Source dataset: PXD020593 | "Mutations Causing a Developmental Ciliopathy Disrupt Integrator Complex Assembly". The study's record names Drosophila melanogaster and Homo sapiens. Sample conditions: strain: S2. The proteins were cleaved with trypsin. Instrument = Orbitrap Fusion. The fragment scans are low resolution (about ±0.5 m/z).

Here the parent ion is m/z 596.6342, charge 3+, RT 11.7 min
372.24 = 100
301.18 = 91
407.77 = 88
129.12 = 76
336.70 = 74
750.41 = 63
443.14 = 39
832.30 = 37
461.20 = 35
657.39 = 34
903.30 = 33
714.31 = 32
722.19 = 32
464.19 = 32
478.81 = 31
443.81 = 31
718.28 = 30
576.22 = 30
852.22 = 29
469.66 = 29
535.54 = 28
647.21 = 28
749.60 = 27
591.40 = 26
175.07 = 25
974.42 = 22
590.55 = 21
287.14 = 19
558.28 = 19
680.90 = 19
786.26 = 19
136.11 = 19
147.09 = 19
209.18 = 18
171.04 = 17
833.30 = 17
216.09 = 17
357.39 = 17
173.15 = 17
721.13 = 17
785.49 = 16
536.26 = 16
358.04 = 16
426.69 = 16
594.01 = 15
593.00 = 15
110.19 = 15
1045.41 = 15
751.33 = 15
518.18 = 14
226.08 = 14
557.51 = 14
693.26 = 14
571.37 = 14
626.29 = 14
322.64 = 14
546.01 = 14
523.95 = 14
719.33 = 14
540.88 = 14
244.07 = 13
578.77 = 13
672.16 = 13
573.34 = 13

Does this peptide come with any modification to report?
No.

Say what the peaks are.
ion	m/z
y1 +R	175.07
y4 +SAQ	461.20
y5 +D	576.22
y6 +A	647.21
y7 +A	718.28
y8 +N	832.30
y9 +A	903.30
y10 +A	974.42
y11 +A	1045.41
b2 +HA	209.18
b5 +ALA	464.19
b6++ +H	301.18
b7 +A	672.16
b7++	336.70
b8++ +A	372.24
b9++ +A	407.77
b11++ +AA	478.81
b12++ +N	536.26
b13++ +A	571.37
b11-H2O++	469.66
precursor-H2O+++	590.55
y7 isotope	719.33
y8 isotope	833.30

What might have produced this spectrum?
HAALAHAAAAANAADSAQR - 99%

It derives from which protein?
Uncharacterized protein, isoform I (Dmel\CG43736, M9PGK3, Drosophila melanogaster), residues 1221 to 1239; the same sequence is also encoded elsewhere (other genes: 3).